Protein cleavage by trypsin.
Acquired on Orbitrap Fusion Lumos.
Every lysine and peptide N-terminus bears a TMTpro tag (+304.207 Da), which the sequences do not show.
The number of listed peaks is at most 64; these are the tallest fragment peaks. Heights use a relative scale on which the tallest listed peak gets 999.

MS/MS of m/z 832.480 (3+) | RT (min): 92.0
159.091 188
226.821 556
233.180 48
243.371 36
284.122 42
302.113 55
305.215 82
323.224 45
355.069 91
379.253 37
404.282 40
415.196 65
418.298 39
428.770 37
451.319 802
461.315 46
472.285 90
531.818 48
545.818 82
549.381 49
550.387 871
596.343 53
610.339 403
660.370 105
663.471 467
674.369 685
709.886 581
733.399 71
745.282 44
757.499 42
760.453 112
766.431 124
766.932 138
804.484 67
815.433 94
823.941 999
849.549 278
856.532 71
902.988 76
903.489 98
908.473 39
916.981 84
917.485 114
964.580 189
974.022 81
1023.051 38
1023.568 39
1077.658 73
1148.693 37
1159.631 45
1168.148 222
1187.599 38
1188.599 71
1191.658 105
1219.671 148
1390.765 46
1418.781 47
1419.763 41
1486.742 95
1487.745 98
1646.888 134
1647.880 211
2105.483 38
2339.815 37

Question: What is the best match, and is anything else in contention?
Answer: RQPVASFEQALDWLVK, probability 0.99

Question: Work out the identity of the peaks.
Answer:
- 451.319: y1
- 550.387: y2
- 663.471: y3
- 849.549: y4
- 964.580: y5
- 1077.658: y6
- 1148.693: y7
- 461.315: b1
- 856.532: b5
- 428.770: b5^2+
- 472.285: b6^2+
- 545.818: b7^2+
- 1219.671: b8
- 610.339: b8^2+
- 674.369: b9^2+
- 1418.781: b10
- 709.886: b10^2+
- 766.431: b11^2+
- 1646.888: b12
- 823.941: b12^2+
- 916.981: b13^2+
- 1023.051: b15^2+
- 815.433: b12-17^2+
- 908.473: b13-17^2+
- 1390.765: a10
- 302.113: internal DW
- 415.196: internal LDW
- 159.091: imm W
- 305.215: whole tag
- 766.932: b11^2+ iso1
- 917.485: b13^2+ iso1
- 1647.880: b12 iso1

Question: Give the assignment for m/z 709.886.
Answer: m/z 709.886 = b10^2+; the first 10 residues (RQPVASFEQA), charge 2+.

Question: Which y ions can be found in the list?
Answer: y1, y2, y3, y4, y5, y6 and y7.

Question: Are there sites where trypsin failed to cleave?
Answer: 1, namely after R1.